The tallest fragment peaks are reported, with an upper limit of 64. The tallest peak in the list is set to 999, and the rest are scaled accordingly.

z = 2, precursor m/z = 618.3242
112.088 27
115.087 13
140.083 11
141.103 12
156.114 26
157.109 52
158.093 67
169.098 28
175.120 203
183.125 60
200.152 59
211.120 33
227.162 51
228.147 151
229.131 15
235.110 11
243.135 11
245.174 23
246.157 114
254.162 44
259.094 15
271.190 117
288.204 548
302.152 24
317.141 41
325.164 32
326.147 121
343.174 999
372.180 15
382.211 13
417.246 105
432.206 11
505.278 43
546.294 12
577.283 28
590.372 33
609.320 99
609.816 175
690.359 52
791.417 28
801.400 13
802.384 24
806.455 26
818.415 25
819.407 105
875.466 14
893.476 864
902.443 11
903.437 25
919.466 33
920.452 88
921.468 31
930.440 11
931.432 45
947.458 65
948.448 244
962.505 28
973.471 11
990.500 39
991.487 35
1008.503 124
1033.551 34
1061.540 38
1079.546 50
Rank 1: RAN[Deamidated]SFLEELR
Conf.: very strong, 99%
Share of listed intensity explained: 81%
Bond coverage: 8 of 9
Species: Homo sapiens
Neutral mass: 1234.634 Da
Order not fixed by the main ion series: S4-F5
Assignments:
112.088	Imm-R-NH3
157.109	y1-H2O
158.093	y1-NH3
175.120	y1
200.152	a2
211.120	b2-NH3
228.147	b2
235.110	internal SF
243.135	internal LE
259.094	internal EE
288.204	y2
325.164	b3-H2O
326.147	b3-NH3
343.174	b3
372.180	internal LEE
417.246	y3
546.294	y4
577.283	b5
609.320	prec-H2O++
609.816	prec-NH3++
690.359	b6
801.400	b7-H2O
802.384	b7-NH3
819.407	b7
875.466	y7-H2O
893.476	y7
920.452	a8
930.440	b8-H2O
948.448	b8
990.500	y8-H2O
991.487	y8-NH3
1008.503	y8
1061.540	b9
1079.546	y9

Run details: Sample organism: Homo sapiens. Proteins were subjected to digestion with trypsin. Ions fragmented via HCD.